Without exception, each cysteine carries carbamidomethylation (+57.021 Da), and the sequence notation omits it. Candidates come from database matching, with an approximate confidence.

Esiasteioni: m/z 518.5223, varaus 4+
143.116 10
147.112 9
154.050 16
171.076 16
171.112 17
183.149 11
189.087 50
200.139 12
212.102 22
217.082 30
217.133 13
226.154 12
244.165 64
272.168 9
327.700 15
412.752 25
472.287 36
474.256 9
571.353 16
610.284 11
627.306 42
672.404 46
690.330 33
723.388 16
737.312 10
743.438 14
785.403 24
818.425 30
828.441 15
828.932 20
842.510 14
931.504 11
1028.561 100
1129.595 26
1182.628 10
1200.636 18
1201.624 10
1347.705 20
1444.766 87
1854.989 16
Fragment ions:
147.11: y1+
189.09: a2+
200.14: internal AK
212.10: internal PN
217.08: b2+
226.15: y2-H2O+
244.17: y2+
474.26: y4+
610.28: b6-NH3+
627.31: b6+
690.33: y6+
818.43: y7+
828.44: y15++
931.50: y8+
1028.56: y9+
1129.60: y10+
1182.63: y11-H2O+
1200.64: y11+
1347.71: y12+
1444.77: y13+
1854.99: y17+
Match: SEAKPNPFATPLKSETEPK
Confidence: firm
Matched intensity: 65%; Bonds covered: 13 of 18; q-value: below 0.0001; Taxon: Sordaria macrospora; Neutral mass: 2070.060 Da; Stretches of unproven order: S1-E2, A3-K4, P5-N6, S14-E15, T16-E17

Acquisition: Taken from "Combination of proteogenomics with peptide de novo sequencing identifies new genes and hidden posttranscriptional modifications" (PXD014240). The sample derives from Sordaria macrospora. Experimental condition: strain: R19027 (wild type); genotype: wild type; genome: PRJNA391581; material: mycelium; time: 7 days; medium: BMM liquid medium; method: trypsin digestion, pH 8. The digesting enzyme was trypsin.